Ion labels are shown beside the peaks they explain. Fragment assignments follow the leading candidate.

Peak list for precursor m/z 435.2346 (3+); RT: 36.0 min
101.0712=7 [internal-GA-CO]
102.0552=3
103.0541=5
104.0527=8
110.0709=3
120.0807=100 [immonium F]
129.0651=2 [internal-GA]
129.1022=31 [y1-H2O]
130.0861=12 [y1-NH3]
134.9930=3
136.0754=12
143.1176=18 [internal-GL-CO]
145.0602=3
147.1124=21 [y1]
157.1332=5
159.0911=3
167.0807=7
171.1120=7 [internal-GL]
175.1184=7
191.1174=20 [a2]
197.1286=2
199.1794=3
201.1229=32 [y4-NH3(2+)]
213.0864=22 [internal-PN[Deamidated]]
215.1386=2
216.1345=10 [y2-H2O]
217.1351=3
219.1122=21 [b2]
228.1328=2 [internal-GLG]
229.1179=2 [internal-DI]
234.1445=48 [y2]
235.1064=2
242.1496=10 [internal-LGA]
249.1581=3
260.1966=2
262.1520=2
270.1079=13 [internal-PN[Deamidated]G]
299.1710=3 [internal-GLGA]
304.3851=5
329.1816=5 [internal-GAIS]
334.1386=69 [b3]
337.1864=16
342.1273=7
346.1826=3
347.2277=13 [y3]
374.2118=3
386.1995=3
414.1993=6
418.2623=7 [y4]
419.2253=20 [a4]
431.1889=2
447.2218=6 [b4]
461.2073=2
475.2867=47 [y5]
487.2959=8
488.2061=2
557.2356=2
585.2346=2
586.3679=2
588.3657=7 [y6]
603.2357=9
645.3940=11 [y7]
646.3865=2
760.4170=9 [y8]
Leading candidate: FADIPN[Deamidated]GLGAISK (99%)
Mods: deamidation on N6
Elemental formula: C59H94N14O19
Monoisotopic mass: 1302.6820 Da
Mass error: +0.0 ppm
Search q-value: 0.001
Order not fixed by the main ion series: F1-A2

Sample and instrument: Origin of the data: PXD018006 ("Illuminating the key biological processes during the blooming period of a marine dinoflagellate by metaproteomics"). Organism of origin: Prorocentrum donghaiense. Recorded for this sample: material: cells (field phytoplankton); setting: coastal sea, dinoflagellate bloom area; extract: tryptic peptides, high-pH reversed-phase fraction. Protease: trypsin. The peptide ions were fragmented by HCD; the mass spectrometer was Q Exactive HF.